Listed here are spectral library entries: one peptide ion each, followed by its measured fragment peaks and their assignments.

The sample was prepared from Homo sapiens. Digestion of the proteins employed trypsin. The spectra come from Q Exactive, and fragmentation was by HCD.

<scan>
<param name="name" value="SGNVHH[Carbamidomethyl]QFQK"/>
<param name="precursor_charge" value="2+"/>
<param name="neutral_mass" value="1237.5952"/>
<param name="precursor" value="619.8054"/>
<mass>101.071 102.055 105.066 110.072 113.071 114.055 115.087 117.066 120.081 128.070 129.066 129.102 130.087 143.118 145.061 147.076 147.113 156.077 157.061 167.093 175.119 187.108 195.089 213.123 216.097 218.060 225.099 228.134 240.134 257.162 258.145 259.105 275.172 276.156 314.136 319.171 323.145 330.176 332.147 358.172 409.195 422.239 441.218 446.020 467.240 468.726 482.724 491.237 495.234 533.265 546.753 547.248 550.297 575.300 607.268 611.295 661.320 689.307 706.335 744.380 817.370 881.438 964.445 1093.470</mass>
<I>0.217 0.126 0.072 0.865 0.113 0.069 0.203 0.108 0.150 0.083 0.108 0.661 0.256 0.074 0.184 0.068 0.462 0.166 0.105 0.587 0.122 0.103 0.125 0.080 0.087 0.097 0.077 0.078 0.195 0.151 1.000 0.420 0.165 0.685 0.186 0.065 0.077 0.143 0.125 0.082 0.122 0.118 0.093 0.087 0.128 0.078 0.073 0.076 0.127 0.070 0.072 0.083 0.083 0.070 0.070 0.134 0.069 0.149 0.093 0.193 0.147 0.162 0.144 0.067</I>
<ann>"Imm-Q" "" "" "Imm-H" "" "" "" "a2" "Imm-F" "" "" "y1-H2O" "y1-NH3" "" "b2" "" "y1" "" "" "" "" "" "" "" "" "" "" "" "" "y2-H2O" "y2-NH3" "b3" "y2" "" "" "" "int H[Carbamidomethyl]Q" "a4" "int HH[Carbamidomethyl]" "b4" "b7(2+)" "y3" "y6(2+)" "" "a5" "" "b8(2+)" "" "b5" "" "b9(2+)" "" "y4" "" "" "parent-NH3(2+)" "a6" "b6" "" "y5" "b7" "y6" "b8" ""</ann>
</scan>
Confidence: highly likely, 90%

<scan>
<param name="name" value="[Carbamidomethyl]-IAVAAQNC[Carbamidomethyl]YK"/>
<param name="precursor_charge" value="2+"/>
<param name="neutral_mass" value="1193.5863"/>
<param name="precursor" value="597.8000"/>
<mass>101.071 110.071 120.081 129.102 130.086 133.043 136.076 143.118 147.113 156.077 158.093 167.092 169.134 170.118 171.113 175.119 183.149 197.129 200.103 201.123 211.144 214.155 231.112 242.150 243.108 275.082 310.176 323.088 341.218 387.185 401.147 412.252 439.229 470.208 484.241 579.231 584.249 676.380 695.279 712.311 783.344 854.382 953.450 1024.487</mass>
<I>0.027 0.038 0.030 0.038 0.021 0.016 0.027 1.000 0.027 0.016 0.013 0.019 0.025 0.014 0.021 0.026 0.031 0.055 0.016 0.025 0.029 0.436 0.015 0.409 0.017 0.017 0.021 0.017 0.062 0.021 0.064 0.019 0.014 0.044 0.054 0.020 0.056 0.014 0.018 0.031 0.091 0.158 0.214 0.090</I>
<ann>"Imm-Q" "" "" "y1-H2O" "y1-NH3" "Imm-C(cam)" "Imm-Y" "a1" "y1" "" "" "" "" "" "b1" "" "" "" "int AQ" "" "" "a2" "" "b2" "int QN" "int NC[Carbamidomethyl]" "y2" "" "b3" "" "" "b4" "" "y3" "" "" "y4" "" "y5-NH3" "y5" "y6" "y7" "y8" "y9"</ann>
</scan>
Confidence: highly likely, 85%

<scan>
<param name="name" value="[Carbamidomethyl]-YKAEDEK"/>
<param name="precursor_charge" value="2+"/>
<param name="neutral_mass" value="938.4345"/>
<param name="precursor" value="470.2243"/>
<mass>101.071 102.055 110.071 113.071 114.055 115.087 116.071 122.071 127.087 129.066 129.102 130.050 130.087 134.045 136.076 139.050 141.102 143.118 145.061 147.076 147.113 148.076 155.082 156.076 159.076 167.093 169.097 173.092 175.120 185.092 186.124 193.097 194.081 195.088 200.139 201.087 204.134 209.103 213.123 216.098 217.082 225.099 228.134 240.135 245.077 258.145 269.161 276.155 282.119 304.165 316.112 332.158 349.188 355.162 391.183 408.175 444.213 447.713 515.284 520.224 591.263 648.282 664.295 719.359</mass>
<I>0.088 0.085 0.441 0.050 0.034 0.057 0.056 0.033 0.073 0.033 0.752 0.033 0.165 0.039 0.296 0.059 0.260 0.057 0.039 0.044 0.253 0.174 0.049 0.114 0.055 0.155 0.056 0.043 0.064 0.031 0.090 1.000 0.052 0.050 0.116 0.033 0.047 0.037 0.087 0.037 0.032 0.080 0.045 0.079 0.037 0.349 0.052 0.253 0.049 0.110 0.049 0.048 0.110 0.033 0.067 0.047 0.061 0.051 0.035 0.046 0.407 0.045 0.075 0.155</I>
<ann>"" "Imm-E" "" "" "" "" "" "" "" "" "y1-H2O" "" "y1-NH3" "" "Imm-Y" "" "" "" "" "" "y1" "" "" "" "" "" "" "int AE-CO" "" "" "" "a1" "" "" "int KA" "int AE" "" "" "" "" "int ED-CO" "" "" "" "int ED" "y2-H2O" "" "y2" "" "" "int AED" "b2-NH3" "b2" "" "y3" "" "int KAED" "" "" "y4" "y5" "" "b5" "y6"</ann>
</scan>
Confidence: highly likely, 85%

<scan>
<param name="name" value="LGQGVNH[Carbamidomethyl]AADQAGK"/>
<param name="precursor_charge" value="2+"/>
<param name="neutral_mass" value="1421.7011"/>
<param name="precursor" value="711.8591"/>
<mass>101.071 110.071 129.102 130.086 141.103 147.113 167.093 171.112 186.089 186.124 195.087 204.135 208.492 244.166 257.160 275.172 299.170 356.192 386.204 403.229 427.265 452.190 468.245 484.733 562.776 589.294 618.304 618.796 626.800 655.312 655.823 660.329 694.345 702.856 703.346 763.379 834.411 854.415 905.441 968.449 990.294 1020.480 1124.532 1148.536 1219.571 1276.580</mass>
<I>0.324 0.325 0.750 0.229 0.059 0.338 0.279 0.100 0.095 0.407 0.062 1.000 0.062 0.657 0.064 0.438 0.082 0.130 0.262 0.218 0.107 0.076 0.609 0.094 0.119 0.300 0.086 0.095 0.078 0.271 0.219 0.307 0.086 0.094 0.244 0.217 0.206 0.098 0.083 0.328 0.075 0.338 0.205 0.209 0.263 0.095</I>
<ann>"Imm-Q" "Imm-H" "y1-H2O" "y1-NH3" "" "y1" "" "b2" "int GQ" "y2-H2O" "" "y2" "" "" "y3-H2O" "y3" "b3" "b4" "y4-NH3" "y4" "" "int H[Carbamidomethyl]AAD" "" "y9(2+)" "y11(2+)" "y6" "y12-NH3(2+)" "" "y12(2+)" "y13(2+)" "" "y7" "" "parent-H2O(2+)" "parent-NH3(2+)" "b7" "b8" "y8" "b9" "y9" "" "b10" "y11" "b11" "b12" "b13"</ann>
</scan>
Confidence: highly likely, 90%

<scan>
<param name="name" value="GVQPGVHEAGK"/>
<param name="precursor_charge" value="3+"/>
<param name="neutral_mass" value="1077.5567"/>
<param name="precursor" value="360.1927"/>
<mass>101.071 102.055 110.071 120.081 127.087 129.102 130.086 136.076 141.102 143.118 147.113 155.081 157.097 158.071 160.087 161.094 167.093 169.097 175.119 176.082 180.113 181.097 186.124 187.108 199.108 199.180 204.077 204.134 208.108 209.092 227.102 242.186 252.109 267.108 271.139 275.171 285.153 291.166 294.155 313.978 315.653 320.134 337.185 341.973 349.186 364.197 386.201 397.710 404.214 423.198 452.736 453.230 474.244 494.238 501.257 502.241 541.273 552.276 630.297 631.283 695.327 697.362 702.327 759.341</mass>
<I>0.138 0.028 0.147 0.024 0.022 1.000 0.136 0.014 0.092 0.107 0.125 0.068 0.113 0.022 0.042 0.026 0.046 0.037 0.028 0.019 0.017 0.045 0.039 0.018 0.030 0.026 0.116 0.087 0.037 0.048 0.014 0.077 0.021 0.049 0.017 0.071 0.014 0.022 0.024 0.027 0.014 0.017 0.024 0.020 0.023 0.022 0.021 0.049 0.052 0.023 0.037 0.052 0.015 0.019 0.019 0.032 0.063 0.031 0.014 0.031 0.016 0.058 0.014 0.017</I>
<ann>"Imm-Q" "Imm-E" "Imm-H" "" "int PG-CO" "a2" "y1-NH3" "" "" "" "y1" "int PG" "b2" "" "" "" "" "" "" "" "" "" "y2-H2O" "y2-NH3" "" "" "" "y2" "" "" "" "" "" "int HE" "y5(2+)" "y3" "b3" "" "int GVH" "" "" "" "" "" "y7(2+)" "b4-H2O" "y4-H2O" "y8(2+)" "y4" "int GVHE" "y9-H2O(2+)" "y9-NH3(2+)" "" "" "" "" "y5" "" "" "" "" "y7" "" ""</ann>
</scan>
Confidence: almost certain, 99%